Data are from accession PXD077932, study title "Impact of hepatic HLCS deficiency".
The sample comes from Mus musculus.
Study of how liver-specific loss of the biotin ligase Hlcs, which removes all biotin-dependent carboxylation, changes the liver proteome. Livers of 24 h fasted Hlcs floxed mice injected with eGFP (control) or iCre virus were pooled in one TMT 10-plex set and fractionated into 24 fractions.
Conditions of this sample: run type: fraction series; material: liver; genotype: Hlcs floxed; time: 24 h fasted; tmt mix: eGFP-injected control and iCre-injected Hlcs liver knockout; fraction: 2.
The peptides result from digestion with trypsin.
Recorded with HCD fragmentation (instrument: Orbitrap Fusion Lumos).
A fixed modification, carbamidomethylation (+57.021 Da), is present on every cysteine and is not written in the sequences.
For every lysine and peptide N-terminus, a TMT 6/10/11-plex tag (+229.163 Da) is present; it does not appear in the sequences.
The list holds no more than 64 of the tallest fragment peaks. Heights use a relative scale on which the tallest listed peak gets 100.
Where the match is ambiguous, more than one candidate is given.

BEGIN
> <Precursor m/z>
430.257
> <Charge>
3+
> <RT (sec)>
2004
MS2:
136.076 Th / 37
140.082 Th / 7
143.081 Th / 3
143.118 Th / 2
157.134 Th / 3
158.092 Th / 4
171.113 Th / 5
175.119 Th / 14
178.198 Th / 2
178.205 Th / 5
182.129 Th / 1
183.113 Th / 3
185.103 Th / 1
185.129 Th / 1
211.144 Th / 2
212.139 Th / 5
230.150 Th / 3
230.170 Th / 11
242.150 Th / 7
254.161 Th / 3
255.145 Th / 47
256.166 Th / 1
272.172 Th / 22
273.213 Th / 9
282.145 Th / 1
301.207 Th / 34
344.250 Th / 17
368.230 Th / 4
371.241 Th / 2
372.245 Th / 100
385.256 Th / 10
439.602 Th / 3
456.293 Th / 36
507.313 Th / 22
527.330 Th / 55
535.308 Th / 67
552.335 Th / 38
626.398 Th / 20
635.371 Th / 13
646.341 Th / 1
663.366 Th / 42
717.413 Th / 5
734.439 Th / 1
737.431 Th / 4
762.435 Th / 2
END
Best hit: AAYQVAALPR
Certainty: 99%
Other contenders: none
Calculated monoisotopic mass: 1287.7502 Da; Intensity explained: 89%; Bonds covered: 9 of 9; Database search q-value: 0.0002; Protein: 2-iminobutanoate/2-iminopropanoate deaminase (Rida, P52760); Position in protein: 108-117; Taxon: Mus musculus; Observed mass: 1287.749 Da; Stretches of unproven order: none
Peak labels:
- b2, 372.25
- b3, 535.31
- y5, 527.33
- y2-NH3, 255.15
- b4, 663.37
- Y immonium, 136.08
- y4, 456.29
- b1, 301.21
- a3, 507.31
- y2, 272.17
- y6, 626.40
- a2, 344.25
- y1, 175.12
- a4, 635.37
- whole tag, 230.17
- y3, 385.26
- a1, 273.21
- int(VAA), 242.15
- int(VA), 171.11
- y1-NH3, 158.09
- y3-NH3, 368.23
- y7-NH3, 737.43
- y2-H2O, 254.16
- int(AL-CO), 157.13
- int(AA), 143.08
- int(VA-CO), 143.12
- b5, 762.44
- int(LP), 211.14
- int(AAL), 256.17
- b4-NH3, 646.34
- a5, 734.44
- int(AL), 185.13